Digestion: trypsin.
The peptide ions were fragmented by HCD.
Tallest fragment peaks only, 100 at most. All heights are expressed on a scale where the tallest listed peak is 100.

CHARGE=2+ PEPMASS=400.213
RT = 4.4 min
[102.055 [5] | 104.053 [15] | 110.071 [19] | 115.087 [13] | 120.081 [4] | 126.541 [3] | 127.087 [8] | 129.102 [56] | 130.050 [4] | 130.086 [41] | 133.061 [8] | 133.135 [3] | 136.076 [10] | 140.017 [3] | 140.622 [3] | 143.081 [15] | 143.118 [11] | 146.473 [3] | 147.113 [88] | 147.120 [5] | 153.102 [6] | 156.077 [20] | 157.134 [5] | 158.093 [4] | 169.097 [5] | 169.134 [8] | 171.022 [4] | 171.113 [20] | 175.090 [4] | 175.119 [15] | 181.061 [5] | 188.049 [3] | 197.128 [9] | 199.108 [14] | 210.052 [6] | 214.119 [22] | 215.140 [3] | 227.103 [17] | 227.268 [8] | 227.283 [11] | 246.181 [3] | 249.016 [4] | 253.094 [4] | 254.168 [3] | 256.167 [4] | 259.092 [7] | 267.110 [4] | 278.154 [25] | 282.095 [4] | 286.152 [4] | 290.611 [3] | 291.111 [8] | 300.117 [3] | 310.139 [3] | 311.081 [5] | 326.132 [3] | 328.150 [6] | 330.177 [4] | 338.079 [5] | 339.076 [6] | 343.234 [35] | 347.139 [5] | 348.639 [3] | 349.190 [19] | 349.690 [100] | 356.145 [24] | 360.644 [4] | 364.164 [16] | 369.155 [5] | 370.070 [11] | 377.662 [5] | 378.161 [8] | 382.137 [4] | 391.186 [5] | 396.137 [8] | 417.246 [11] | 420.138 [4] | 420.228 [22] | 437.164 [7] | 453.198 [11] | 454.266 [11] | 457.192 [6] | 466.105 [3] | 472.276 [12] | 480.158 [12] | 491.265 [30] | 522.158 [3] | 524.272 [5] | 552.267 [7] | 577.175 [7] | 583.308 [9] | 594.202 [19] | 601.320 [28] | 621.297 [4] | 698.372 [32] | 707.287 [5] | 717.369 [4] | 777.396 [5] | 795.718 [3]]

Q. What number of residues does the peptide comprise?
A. Residues: 7.

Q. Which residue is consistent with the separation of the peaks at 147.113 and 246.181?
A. Observed difference: 99.068. Matching residue: valine (V). Residue mass: 99.068.

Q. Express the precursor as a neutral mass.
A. 798.411 Da, where the mass equals 2 times (m/z − 1.00728).

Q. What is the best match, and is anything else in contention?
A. TPEEPVK, firm, 99%

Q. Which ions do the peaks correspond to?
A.
147.113 y1
246.181 y2
343.234 y3
472.276 y4
601.320 y5
698.372 y6
349.690 y6^2+
199.108 b2
328.150 b3
457.192 b4
129.102 y1-18
130.086 y1-17
454.266 y4-18
583.308 y5-18
310.139 b3-18
171.113 a2
356.145 int PEE
453.198 int PEEP
552.267 int PEEPV
102.055 immonium E